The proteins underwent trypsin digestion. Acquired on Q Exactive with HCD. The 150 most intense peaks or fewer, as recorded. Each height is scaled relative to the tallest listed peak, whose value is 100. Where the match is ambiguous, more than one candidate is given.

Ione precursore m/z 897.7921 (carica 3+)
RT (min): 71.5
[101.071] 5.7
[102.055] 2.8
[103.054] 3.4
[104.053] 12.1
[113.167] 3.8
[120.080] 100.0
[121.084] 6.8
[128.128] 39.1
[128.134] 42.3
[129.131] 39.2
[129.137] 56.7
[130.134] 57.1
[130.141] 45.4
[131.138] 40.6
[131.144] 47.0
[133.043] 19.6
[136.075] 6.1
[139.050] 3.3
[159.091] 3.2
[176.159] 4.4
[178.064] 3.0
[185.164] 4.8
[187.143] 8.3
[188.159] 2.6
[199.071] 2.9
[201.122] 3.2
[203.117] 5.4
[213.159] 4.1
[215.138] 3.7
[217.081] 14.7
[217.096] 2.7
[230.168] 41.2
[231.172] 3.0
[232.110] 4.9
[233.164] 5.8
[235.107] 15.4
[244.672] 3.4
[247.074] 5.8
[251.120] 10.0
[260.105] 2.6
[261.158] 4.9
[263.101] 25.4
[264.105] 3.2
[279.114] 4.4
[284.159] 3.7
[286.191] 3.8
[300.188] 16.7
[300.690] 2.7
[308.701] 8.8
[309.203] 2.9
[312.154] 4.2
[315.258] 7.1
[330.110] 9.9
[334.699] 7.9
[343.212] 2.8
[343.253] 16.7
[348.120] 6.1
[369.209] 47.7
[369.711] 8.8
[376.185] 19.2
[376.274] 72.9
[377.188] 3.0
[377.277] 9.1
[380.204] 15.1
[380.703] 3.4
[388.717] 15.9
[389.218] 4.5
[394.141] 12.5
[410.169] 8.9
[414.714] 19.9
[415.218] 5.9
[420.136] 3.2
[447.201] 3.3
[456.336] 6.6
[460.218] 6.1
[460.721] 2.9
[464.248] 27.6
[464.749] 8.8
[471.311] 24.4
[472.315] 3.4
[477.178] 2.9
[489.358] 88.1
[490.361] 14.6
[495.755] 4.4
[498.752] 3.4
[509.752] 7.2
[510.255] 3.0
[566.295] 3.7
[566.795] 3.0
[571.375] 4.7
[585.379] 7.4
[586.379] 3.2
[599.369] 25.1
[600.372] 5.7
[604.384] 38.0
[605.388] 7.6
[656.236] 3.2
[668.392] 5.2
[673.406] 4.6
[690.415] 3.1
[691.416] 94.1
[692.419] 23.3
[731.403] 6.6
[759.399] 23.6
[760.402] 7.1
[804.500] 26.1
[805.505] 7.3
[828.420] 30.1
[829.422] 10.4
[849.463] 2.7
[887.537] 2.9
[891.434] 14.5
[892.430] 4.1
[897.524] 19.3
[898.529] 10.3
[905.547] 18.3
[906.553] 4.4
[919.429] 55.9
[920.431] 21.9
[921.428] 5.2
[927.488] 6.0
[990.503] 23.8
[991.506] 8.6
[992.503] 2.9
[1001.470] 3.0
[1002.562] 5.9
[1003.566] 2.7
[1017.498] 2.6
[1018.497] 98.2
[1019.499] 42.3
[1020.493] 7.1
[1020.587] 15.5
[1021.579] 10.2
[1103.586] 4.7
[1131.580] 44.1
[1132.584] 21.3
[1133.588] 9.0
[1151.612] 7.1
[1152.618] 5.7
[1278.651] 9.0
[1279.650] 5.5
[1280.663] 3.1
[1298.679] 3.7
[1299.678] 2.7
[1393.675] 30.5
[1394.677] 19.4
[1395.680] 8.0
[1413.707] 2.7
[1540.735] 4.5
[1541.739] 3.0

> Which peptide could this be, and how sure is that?
(+229.16)-LQQC(+57.02)C(+57.02)VIFDFMDTLSDLK(+229.16)
Reliability: 99%

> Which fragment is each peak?
y1 at 376.27; y2 at 489.36; y3 at 604.38; y4 at 691.42; y5 at 804.50; y6 at 905.55; y8 at 1151.61; y9 at 1298.68; y10 at 1413.71; b1 at 343.25; b2 at 471.31; b3 at 599.37; b4 at 759.40; b5 at 919.43; b6 at 1018.50; b7 at 1131.58; b8 at 1278.65; b9 at 1393.68; b10 at 1540.74; y4-H2O at 673.41; y6-H2O at 887.54; y7-H2O at 1002.56; y12-H2O²⁺ at 828.42; b6-NH3 at 1001.47; a1 at 315.26; a3 at 571.38; a4 at 731.40; a5 at 891.43; a6 at 990.50; a7 at 1103.59; internal VI-CO at 185.16; internal TL-CO at 187.14; internal DT-H2O at 199.07; internal LS at 201.12; internal VI at 213.16; internal TL at 215.14; internal DT at 217.08; internal C(+57.02)V-CO at 232.11; internal IF-CO at 233.16; internal FD-CO at 235.11; internal MD at 247.07; internal FM-CO at 251.12; internal C(+57.02)V at 260.11; internal IF at 261.16; internal FD at 263.10; internal FM at 279.11; internal MDT-H2O at 330.11; internal MDT at 348.12; internal IFD at 376.19; internal DFM at 394.14; internal FDF at 410.17; internal C(+57.02)C(+57.02)V at 420.14; immonium Q at 101.07; immonium M at 104.05; immonium F at 120.08; immonium C(cam) at 133.04; whole tag at 230.17; reporter ion at 128.13; reporter ion at 128.13; reporter ion at 129.13; reporter ion at 129.14; reporter ion at 130.13; reporter ion at 130.14; reporter ion at 131.14; reporter ion at 131.14; immonium F+i at 121.08; whole tag+i at 231.17; internal FD+i at 264.11; internal IFD+i at 377.19; y1+i at 377.28; b2+i at 472.32; y2+i at 490.36; b3+i at 600.37; y3+i at 605.39; y4+i at 692.42; b4+i at 760.40; y5+i at 805.51; a5+i at 892.43; y6+i at 906.55; b5+i at 920.43; b5+2i at 921.43; a6+i at 991.51; a6+2i at 992.50; y7-H2O+i at 1003.57; b6+i at 1019.50; b7+i at 1132.58; b7+2i at 1133.59; y8+i at 1152.62; b8+i at 1279.65; b8+2i at 1280.66; y9+i at 1299.68; b9+i at 1394.68; b9+2i at 1395.68; b10+i at 1541.74

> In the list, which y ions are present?
y1, y2, y3, y4, y5, y6, y8, y9 and y10.

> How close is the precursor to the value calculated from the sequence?
Computed m/z 897.7914, giving +0.8 ppm error.